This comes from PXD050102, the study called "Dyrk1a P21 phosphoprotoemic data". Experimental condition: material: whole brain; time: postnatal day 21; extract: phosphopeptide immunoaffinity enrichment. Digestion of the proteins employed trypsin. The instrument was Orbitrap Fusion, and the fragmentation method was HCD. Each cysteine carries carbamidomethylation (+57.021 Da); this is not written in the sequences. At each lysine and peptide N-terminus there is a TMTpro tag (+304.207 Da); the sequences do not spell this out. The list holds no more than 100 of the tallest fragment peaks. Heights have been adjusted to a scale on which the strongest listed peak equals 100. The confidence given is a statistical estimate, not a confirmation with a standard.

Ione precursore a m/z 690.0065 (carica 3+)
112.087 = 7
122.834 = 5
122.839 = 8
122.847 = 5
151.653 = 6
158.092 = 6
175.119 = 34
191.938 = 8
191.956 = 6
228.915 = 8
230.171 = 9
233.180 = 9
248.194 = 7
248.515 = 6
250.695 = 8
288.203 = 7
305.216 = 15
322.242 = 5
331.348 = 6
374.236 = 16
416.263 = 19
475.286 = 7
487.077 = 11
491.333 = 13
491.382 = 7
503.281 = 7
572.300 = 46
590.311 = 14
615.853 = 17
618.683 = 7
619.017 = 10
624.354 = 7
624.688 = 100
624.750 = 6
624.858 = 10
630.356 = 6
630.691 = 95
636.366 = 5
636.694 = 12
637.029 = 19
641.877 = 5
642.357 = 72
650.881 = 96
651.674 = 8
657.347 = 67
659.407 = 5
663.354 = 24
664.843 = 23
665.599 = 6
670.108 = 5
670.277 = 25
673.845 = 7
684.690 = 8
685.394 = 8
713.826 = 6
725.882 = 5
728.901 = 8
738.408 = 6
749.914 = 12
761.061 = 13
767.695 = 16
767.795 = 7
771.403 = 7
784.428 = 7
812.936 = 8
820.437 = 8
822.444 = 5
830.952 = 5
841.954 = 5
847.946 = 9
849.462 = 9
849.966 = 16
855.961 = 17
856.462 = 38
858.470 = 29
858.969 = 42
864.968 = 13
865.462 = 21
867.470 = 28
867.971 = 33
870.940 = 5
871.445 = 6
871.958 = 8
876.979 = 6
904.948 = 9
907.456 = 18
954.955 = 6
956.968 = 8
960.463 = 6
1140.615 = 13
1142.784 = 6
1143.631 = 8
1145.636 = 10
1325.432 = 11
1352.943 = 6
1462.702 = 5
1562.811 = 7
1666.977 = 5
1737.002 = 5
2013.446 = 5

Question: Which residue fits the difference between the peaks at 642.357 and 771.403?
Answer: The spacing of 129.046 matches glutamate (E), whose residue mass is 129.043.

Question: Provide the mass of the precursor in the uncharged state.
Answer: First m/z − 1.00728, then × 3: 2066.998 Da.

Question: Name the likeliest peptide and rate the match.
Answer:
1. S(+79.97)ES(+79.97)PKEPEQLR | secure, 99%

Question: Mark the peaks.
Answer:
ion	m/z
R-NH3 immonium	112.09
y1-NH3	158.09
y1	175.12
y2	288.20
intact tag	305.22
y3	416.26
b2-H3PO4	503.28
y8-H2O++	641.88
y5	642.36
y8++	650.88
precursor-H3PO4+++	657.35
internal PKE	659.41
b6-H3PO4++	664.84
b3-H3PO4	670.28
y9-H3PO4++	685.39
b6++	713.83
y10-H3PO4++	749.91
y6	771.40

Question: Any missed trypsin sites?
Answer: Yes; the enzyme missed 1, after K5.